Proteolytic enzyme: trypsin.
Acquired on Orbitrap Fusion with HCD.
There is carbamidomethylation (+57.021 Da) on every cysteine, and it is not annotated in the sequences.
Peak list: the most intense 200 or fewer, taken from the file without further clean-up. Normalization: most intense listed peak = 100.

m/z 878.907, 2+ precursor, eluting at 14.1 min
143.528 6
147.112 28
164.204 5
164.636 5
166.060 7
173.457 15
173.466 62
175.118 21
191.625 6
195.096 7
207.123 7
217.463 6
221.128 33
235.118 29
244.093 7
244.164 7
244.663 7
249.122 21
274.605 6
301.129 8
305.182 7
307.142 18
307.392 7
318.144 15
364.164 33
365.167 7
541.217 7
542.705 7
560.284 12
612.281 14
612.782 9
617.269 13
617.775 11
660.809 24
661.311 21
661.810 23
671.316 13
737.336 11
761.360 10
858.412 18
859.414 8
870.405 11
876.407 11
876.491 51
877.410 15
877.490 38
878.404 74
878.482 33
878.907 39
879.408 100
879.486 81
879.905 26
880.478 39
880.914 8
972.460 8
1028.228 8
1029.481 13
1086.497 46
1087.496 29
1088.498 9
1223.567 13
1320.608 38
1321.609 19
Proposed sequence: TFSTPHGGGGPGSGPVGCK
Probability correct: 99%
Mods: only the fixed ones
Formula: C74H113N23O25S
Theoretical neutral mass: 1755.7999 Da
Matched intensity: 43%
Bond coverage: 12 of 18
Observed mass: 1755.799 Da
Stretches of unproven order: T1-F2, S3-T4, G12-G14, P15-V16
What each peak is: 1086.50 is y13, 878.91 is precursor 2+, 1320.61 is y15, 221.13 is a2, 364.16 is y3, 235.12 is internal-PH, 1087.50 is y13 iso1, 147.11 is y1, 660.81 is y15 2+, 661.81 is y15 2+ iso2, 661.31 is y15 2+ iso1, 249.12 is b2, 1321.61 is y15 iso1, 307.14 is y2, 858.41 is y9, 318.14 is b3-H2O, 612.28 is y14 2+, 1029.48 is y12, 671.32 is b6, 1223.57 is y14, 560.28 is y5, 761.36 is y8, 612.78 is y14 2+ iso1, 1088.50 is y13 iso2, 972.46 is y11, 859.41 is y9 iso1, 365.17 is y3 iso1, 207.12 is internal-PH-CO